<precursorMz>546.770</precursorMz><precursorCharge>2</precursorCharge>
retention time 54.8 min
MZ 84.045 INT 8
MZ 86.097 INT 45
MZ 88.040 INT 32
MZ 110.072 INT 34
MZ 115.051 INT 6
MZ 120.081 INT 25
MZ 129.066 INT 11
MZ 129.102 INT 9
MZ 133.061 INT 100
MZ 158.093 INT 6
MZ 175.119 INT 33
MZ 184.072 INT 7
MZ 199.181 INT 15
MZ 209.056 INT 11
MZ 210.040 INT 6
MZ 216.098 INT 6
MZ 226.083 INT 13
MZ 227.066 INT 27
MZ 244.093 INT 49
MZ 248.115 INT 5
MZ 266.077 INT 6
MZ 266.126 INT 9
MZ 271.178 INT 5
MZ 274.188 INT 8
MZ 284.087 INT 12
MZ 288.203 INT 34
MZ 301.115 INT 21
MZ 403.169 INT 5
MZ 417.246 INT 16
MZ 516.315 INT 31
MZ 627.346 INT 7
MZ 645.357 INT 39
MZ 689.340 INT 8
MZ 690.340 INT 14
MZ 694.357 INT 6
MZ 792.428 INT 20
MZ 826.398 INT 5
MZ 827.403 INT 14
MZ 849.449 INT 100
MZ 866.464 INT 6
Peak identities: 175.119 (y1 +R) | 288.203 (y2 +I) | 417.246 (y3 +E) | 516.315 (y4 +V) | 645.357 (y5 +E) | 792.428 (y6 +F) | 849.449 (y7 +G) | 244.093 (b2 +DQ) | 301.115 (b3 +G) | 158.093 (y1-17) | 271.178 (y2-17) | 627.346 (y5-18) | 226.083 (b2-18) | 227.066 (b2-17) | 284.087 (b3-17) | 88.040 (a1) | 216.098 (a2) | 84.045 (imm. E-18) | 86.097 (imm. L/I) | 120.081 (imm. F)
Best match: DQGFEVEIR, very high, 99%
Molecular formula: C47H73N13O17 | Calculated monoisotopic mass: 1091.5247 Da | Intensity explained: 65% | Order taken from the database: D1-Q2

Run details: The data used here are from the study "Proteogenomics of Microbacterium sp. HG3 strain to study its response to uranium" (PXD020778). In terms of species, the sample is from Microbacterium sp. The study examines the proteome of Microbacterium sp. HG3 exposed to 10 µM uranyl nitrate compared with unexposed control cultures. Samples were taken 30 min, 4 h and 24 h after exposure, and spectra were searched against a protein database derived from the strain's complete genome. The sample: strain: HG3. The peptides come from proteins digested with trypsin. Instrument: Q Exactive HF.